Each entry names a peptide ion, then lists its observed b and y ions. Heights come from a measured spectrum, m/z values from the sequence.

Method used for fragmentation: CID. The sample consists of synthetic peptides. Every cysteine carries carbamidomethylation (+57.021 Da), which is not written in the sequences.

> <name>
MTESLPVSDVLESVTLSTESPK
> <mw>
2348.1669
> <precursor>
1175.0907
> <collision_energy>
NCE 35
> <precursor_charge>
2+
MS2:
1) 449.170 (1) <b4>
2) 561.288 (5) <y5>
3) 562.254 (8) <b5>
4) 648.320 (29) <y6>
5) 758.375 (2) <b7>
6) 761.404 (10) <y7>
7) 845.407 (2) <b8>
8) 862.452 (29) <y8>
9) 894.467 (21) <y17(2+)>
10) 951.009 (5) <y18(2+)>
11) 960.434 (2) <b9>
12) 961.520 (10) <y9>
13) 1048.552 (29) <y10>
14) 1059.503 (5) <b10>
15) 1109.570 (2) <y21(2+)>
16) 1177.595 (1) <y11>
17) 1290.679 (21) <y12>
18) 1301.629 (3) <b12>
19) 1388.661 (2) <b13>
20) 1389.747 (9) <y13>
21) 1487.730 (2) <b14>
22) 1504.774 (9) <y14>
23) 1588.777 (2) <b15>
24) 1591.806 (20) <y15>
25) 1690.875 (2) <y16>
26) 1701.862 (3) <b16>
27) 1787.927 (100) <y17>
28) 1788.894 (82) <b17>
29) 1901.011 (2) <y18>
30) 1988.043 (1) <y19>

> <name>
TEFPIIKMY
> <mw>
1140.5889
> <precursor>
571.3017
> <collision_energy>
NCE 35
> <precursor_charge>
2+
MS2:
1) 182.081 (4) <y1>
2) 231.098 (42) <b2>
3) 313.122 (9) <y2>
4) 378.166 (36) <b3>
5) 382.722 (6) <y6(2+)>
6) 415.245 (3) <b7(2+)>
7) 441.217 (29) <y3>
8) 456.257 (74) <y7(2+)>
9) 475.219 (2) <b4>
10) 480.765 (8) <b8(2+)>
11) 554.301 (10) <y4>
12) 588.303 (4) <b5>
13) 667.385 (4) <y5>
14) 701.387 (26) <b6>
15) 764.438 (100) <y6>
16) 829.482 (9) <b7>
17) 911.506 (49) <y7>
18) 960.522 (13) <b8>

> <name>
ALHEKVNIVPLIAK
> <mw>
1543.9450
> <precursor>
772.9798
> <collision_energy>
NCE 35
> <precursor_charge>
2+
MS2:
1) 218.150 (1) <y2>
2) 322.187 (19) <b3>
3) 331.234 (8) <y3>
4) 444.318 (4) <y4>
5) 451.230 (30) <b4>
6) 502.798 (5) <b9(2+)>
7) 541.371 (89) <y5>
8) 551.324 (7) <b10(2+)>
9) 579.325 (18) <b5>
10) 607.866 (18) <b11(2+)>
11) 612.390 (4) <y11(2+)>
12) 640.439 (29) <y6>
13) 664.408 (12) <b12(2+)>
14) 678.393 (20) <b6>
15) 680.919 (98) <y12(2+)>
16) 699.927 (18) <b13(2+)>
17) 737.461 (7) <y13(2+)>
18) 753.523 (10) <y7>
19) 792.436 (9) <b7>
20) 867.566 (50) <y8>
21) 905.520 (31) <b8>
22) 966.635 (59) <y9>
23) 1004.589 (100) <b9>
24) 1094.730 (40) <y10>
25) 1101.641 (2) <b10>
26) 1214.726 (12) <b11>
27) 1223.772 (24) <y11>
28) 1327.810 (17) <b12>
29) 1360.831 (1) <y12>
30) 1398.847 (4) <b13>

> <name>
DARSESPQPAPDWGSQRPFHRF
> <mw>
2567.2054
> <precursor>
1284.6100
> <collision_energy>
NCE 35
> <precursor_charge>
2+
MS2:
1) 559.247 (8) <b5>
2) 646.279 (1) <b6>
3) 703.367 (6) <y5>
4) 849.418 (1) <y14(2+)>
5) 859.469 (2) <y6>
6) 871.390 (2) <b8>
7) 987.527 (2) <y7>
8) 1005.490 (4) <y17(2+)>
9) 1039.480 (9) <b10>
10) 1074.559 (2) <y8>
11) 1113.527 (8) <y19(2+)>
12) 1124.020 (21) <b20(2+)>
13) 1131.581 (1) <y9>
14) 1136.533 (20) <b11>
15) 1191.578 (4) <y20(2+)>
16) 1202.070 (100) <b21(2+)>
17) 1227.097 (78) <y21(2+)>
18) 1251.560 (84) <b12>
19) 1317.660 (64) <y10>
20) 1494.661 (4) <b14>
21) 1529.740 (1) <y12>
22) 1697.830 (1) <y14>
23) 1709.751 (2) <b16>

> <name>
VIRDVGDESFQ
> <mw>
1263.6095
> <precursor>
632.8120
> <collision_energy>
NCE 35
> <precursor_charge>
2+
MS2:
1) 213.160 (3) <b2>
2) 294.145 (17) <y2>
3) 369.261 (8) <b3>
4) 381.177 (10) <y3>
5) 484.288 (11) <b4>
6) 486.243 (6) <b9(2+)>
7) 510.219 (7) <y4>
8) 526.736 (4) <y9(2+)>
9) 559.777 (30) <b10(2+)>
10) 583.356 (26) <b5>
11) 625.246 (5) <y5>
12) 640.378 (6) <b6>
13) 682.268 (15) <y6>
14) 755.405 (18) <b7>
15) 781.336 (9) <y7>
16) 884.447 (35) <b8>
17) 896.363 (8) <y8>
18) 971.479 (42) <b9>
19) 1052.464 (16) <y9>
20) 1118.548 (100) <b10>

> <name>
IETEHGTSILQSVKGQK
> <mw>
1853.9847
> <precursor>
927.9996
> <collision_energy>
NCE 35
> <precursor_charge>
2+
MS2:
1) 332.193 (9) <y3>
2) 460.288 (8) <y4>
3) 473.224 (2) <b4>
4) 541.280 (2) <b10(2+)>
5) 544.327 (2) <y10(2+)>
6) 559.356 (4) <y5>
7) 594.851 (1) <y11(2+)>
8) 610.283 (14) <b5>
9) 623.362 (3) <y12(2+)>
10) 646.388 (12) <y6>
11) 648.825 (2) <b12(2+)>
12) 667.305 (7) <b6>
13) 691.891 (23) <y13(2+)>
14) 756.412 (100) <y14(2+)>
15) 762.407 (2) <b14(2+)>
16) 768.352 (8) <b7>
17) 774.447 (7) <y7>
18) 790.918 (3) <b15(2+)>
19) 806.936 (29) <y15(2+)>
20) 855.384 (25) <b8>
21) 871.458 (6) <y16(2+)>
22) 887.531 (19) <y8>
23) 968.468 (7) <b9>
24) 1000.615 (3) <y9>
25) 1081.552 (11) <b10>
26) 1087.647 (8) <y10>
27) 1188.695 (7) <y11>
28) 1209.611 (10) <b11>
29) 1245.716 (24) <y12>
30) 1296.643 (3) <b12>
31) 1382.775 (6) <y13>
32) 1395.711 (6) <b13>
33) 1523.806 (6) <b14>

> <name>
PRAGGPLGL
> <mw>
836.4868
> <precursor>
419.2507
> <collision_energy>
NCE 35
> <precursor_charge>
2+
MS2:
1) 132.102 (9) <y1>
2) 189.123 (44) <y2>
3) 254.161 (8) <b2>
4) 268.651 (31) <b6(2+)>
5) 302.207 (2) <y3>
6) 325.198 (39) <b3>
7) 353.703 (56) <b8(2+)>
8) 382.220 (4) <b4>
9) 399.260 (7) <y4>
10) 439.241 (12) <b5>
11) 456.282 (2) <y5>
12) 513.303 (2) <y6>
13) 536.294 (4) <b6>
14) 584.340 (7) <y7>
15) 649.378 (100) <b7>
16) 706.399 (32) <b8>

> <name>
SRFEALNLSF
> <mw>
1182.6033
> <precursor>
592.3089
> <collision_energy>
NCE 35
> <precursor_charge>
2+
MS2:
1) 166.086 (1) <y1>
2) 244.140 (2) <b2>
3) 253.118 (36) <y2>
4) 366.202 (8) <y3>
5) 391.209 (2) <b3>
6) 409.711 (5) <b7(2+)>
7) 466.253 (33) <b8(2+)>
8) 480.245 (18) <y4>
9) 509.769 (100) <b9(2+)>
10) 520.251 (13) <b4>
11) 664.366 (4) <y6>
12) 704.373 (44) <b6>
13) 793.409 (1) <y7>
14) 818.416 (28) <b7>
15) 931.500 (70) <b8>
16) 940.477 (3) <y8>
17) 1018.532 (28) <b9>

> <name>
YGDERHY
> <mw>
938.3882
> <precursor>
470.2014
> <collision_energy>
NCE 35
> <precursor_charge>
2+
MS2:
1) 182.081 (15) <y1>
2) 221.092 (10) <b2>
3) 302.646 (11) <y4(2+)>
4) 319.140 (8) <y2>
5) 336.119 (24) <b3>
6) 360.159 (21) <y5(2+)>
7) 379.664 (66) <b6(2+)>
8) 388.670 (100) <y6(2+)>
9) 465.162 (6) <b4>
10) 475.241 (8) <y3>
11) 604.284 (39) <y4>
12) 621.263 (8) <b5>
13) 719.311 (18) <y5>
14) 758.322 (29) <b6>
15) 776.332 (36) <y6>

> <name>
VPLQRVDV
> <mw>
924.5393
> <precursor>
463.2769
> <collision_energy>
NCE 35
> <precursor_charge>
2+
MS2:
1) 197.128 (3) <b2>
2) 233.113 (2) <y2>
3) 297.690 (1) <b5(2+)>
4) 310.213 (1) <b3>
5) 332.182 (2) <y3>
6) 365.216 (5) <y6(2+)>
7) 404.737 (16) <b7(2+)>
8) 413.743 (100) <y7(2+)>
9) 438.271 (1) <b4>
10) 488.283 (3) <y4>
11) 594.372 (5) <b5>
12) 616.341 (9) <y5>
13) 693.441 (3) <b6>
14) 729.425 (13) <y6>
15) 826.478 (6) <y7>

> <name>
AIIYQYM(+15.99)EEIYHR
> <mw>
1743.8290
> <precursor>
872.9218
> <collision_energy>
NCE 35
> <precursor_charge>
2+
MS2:
1) 298.213 (10) <b3>
2) 312.178 (14) <y2>
3) 461.276 (7) <b4>
4) 475.241 (62) <y3>
5) 578.758 (7) <y8(2+)>
6) 588.325 (31) <y4>
7) 589.334 (14) <b5>
8) 642.788 (7) <y9(2+)>
9) 717.368 (26) <y5>
10) 724.319 (100) <y10(2+)>
11) 752.398 (10) <b6>
12) 780.861 (79) <y11(2+)>
13) 785.866 (2) <b12(2+)>
14) 837.403 (5) <y12(2+)>
15) 846.410 (31) <y6>
16) 899.433 (5) <b7>
17) 993.446 (40) <y7>
18) 1028.476 (7) <b8>
19) 1156.509 (83) <y8>
20) 1157.518 (60) <b9>
21) 1270.602 (17) <b10>
22) 1284.568 (38) <y9>
23) 1433.666 (5) <b11>
24) 1447.631 (31) <y10>
25) 1560.715 (5) <y11>
26) 1570.725 (14) <b12>

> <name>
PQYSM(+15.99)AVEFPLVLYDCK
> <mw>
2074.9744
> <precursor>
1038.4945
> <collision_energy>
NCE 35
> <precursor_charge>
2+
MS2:
1) 307.143 (8) <y2>
2) 389.182 (5) <b3>
3) 422.170 (6) <y3>
4) 476.214 (4) <b4>
5) 504.265 (3) <y8(2+)>
6) 585.234 (21) <y4>
7) 623.249 (5) <b5>
8) 642.321 (2) <y10(2+)>
9) 691.855 (2) <y11(2+)>
10) 694.286 (10) <b6>
11) 698.318 (48) <y5>
12) 727.373 (3) <y12(2+)>
13) 793.355 (23) <b7>
14) 797.386 (18) <y6>
15) 800.891 (2) <y13(2+)>
16) 844.407 (7) <y14(2+)>
17) 910.470 (8) <y7>
18) 922.398 (25) <b8>
19) 925.939 (18) <y15(2+)>
20) 989.968 (9) <y16(2+)>
21) 1007.523 (100) <y8>
22) 1069.466 (21) <b9>
23) 1154.591 (54) <y9>
24) 1166.519 (3) <b10>
25) 1279.603 (8) <b11>
26) 1283.634 (57) <y10>
27) 1378.671 (23) <b12>
28) 1382.702 (23) <y11>
29) 1453.740 (16) <y12>
30) 1491.755 (12) <b13>
31) 1600.775 (4) <y13>
32) 1654.819 (4) <b14>
33) 1687.807 (7) <y14>
34) 1769.845 (9) <b15>
35) 1850.870 (8) <y15>
36) 1929.876 (1) <b16>

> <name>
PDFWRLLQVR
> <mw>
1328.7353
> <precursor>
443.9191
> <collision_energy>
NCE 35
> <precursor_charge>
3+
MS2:
1) 213.087 (8) <b2>
2) 351.672 (3) <b5(2+)>
3) 360.155 (2) <b3>
4) 392.761 (8) <y6(2+)>
5) 402.246 (6) <y3>
6) 408.214 (5) <b6(2+)>
7) 464.756 (1) <b7(2+)>
8) 485.801 (20) <y7(2+)>
9) 515.330 (2) <y4>
10) 528.785 (3) <b8(2+)>
11) 559.335 (58) <y8(2+)>
12) 616.849 (100) <y9(2+)>
13) 628.414 (2) <y5>

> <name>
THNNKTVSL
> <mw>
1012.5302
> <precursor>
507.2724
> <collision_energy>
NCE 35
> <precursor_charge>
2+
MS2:
1) 219.134 (41) <y2>
2) 239.114 (64) <b2>
3) 348.675 (4) <b6(2+)>
4) 353.157 (9) <b3>
5) 388.219 (1) <y7(2+)>
6) 398.209 (32) <b7(2+)>
7) 419.250 (10) <y4>
8) 441.725 (42) <b8(2+)>
9) 456.749 (49) <y8(2+)>
10) 467.200 (9) <b4>
11) 547.345 (5) <y5>
12) 595.295 (14) <b5>
13) 661.388 (19) <y6>
14) 696.342 (8) <b6>
15) 775.431 (100) <y7>
16) 795.411 (59) <b7>
17) 882.443 (3) <b8>